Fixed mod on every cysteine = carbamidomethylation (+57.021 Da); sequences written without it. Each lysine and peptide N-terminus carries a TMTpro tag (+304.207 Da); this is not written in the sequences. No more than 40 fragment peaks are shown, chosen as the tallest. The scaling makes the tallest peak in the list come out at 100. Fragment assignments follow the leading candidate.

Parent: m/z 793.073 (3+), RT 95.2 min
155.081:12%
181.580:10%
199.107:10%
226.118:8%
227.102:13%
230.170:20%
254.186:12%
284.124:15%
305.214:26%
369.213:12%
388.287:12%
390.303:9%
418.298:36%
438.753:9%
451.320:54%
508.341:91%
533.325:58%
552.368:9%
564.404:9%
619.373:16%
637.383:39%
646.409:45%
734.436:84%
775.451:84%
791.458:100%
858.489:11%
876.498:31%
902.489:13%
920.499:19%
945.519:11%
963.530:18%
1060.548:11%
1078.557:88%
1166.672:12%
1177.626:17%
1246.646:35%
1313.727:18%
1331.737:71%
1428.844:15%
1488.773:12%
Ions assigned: y1 451.320, y2 508.341, y3 637.383, y4 734.436, y5 791.458, y6 920.499, b1 418.298, b2 533.325, b3 646.409, b4 775.451, b5 876.498, b6 963.530, b7 1078.557, b8 1177.626, y3-H2O 619.373, y6-H2O 902.489, b5-H2O 858.489, b6-H2O 945.519, b7-H2O 1060.548, b9-H3PO4 1246.646, b11-H3PO4 1488.773, a1 390.303, internal-GP 155.081, internal-PE-CO 199.107, internal-PE 227.102, internal-EGP 284.124, tag ion 305.214
ID: LDIETSDVS(ph)LEGPEGK, 0.99
Modified residues: phosphorylation on S9
Explained intensity: 82%
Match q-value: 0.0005
Protein: AHNAK nucleoprotein (Ahnak, E9Q616)
Position in protein: 1161-1176
Measured neutral mass: 2376.197 Da

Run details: Species sampled: Mus musculus. Sample details: material: chondrocytes; extract: phosphopeptide enriched (Fe-NTA); fraction: 02. The peptides come from proteins digested with trypsin. Measured on Orbitrap Fusion Lumos.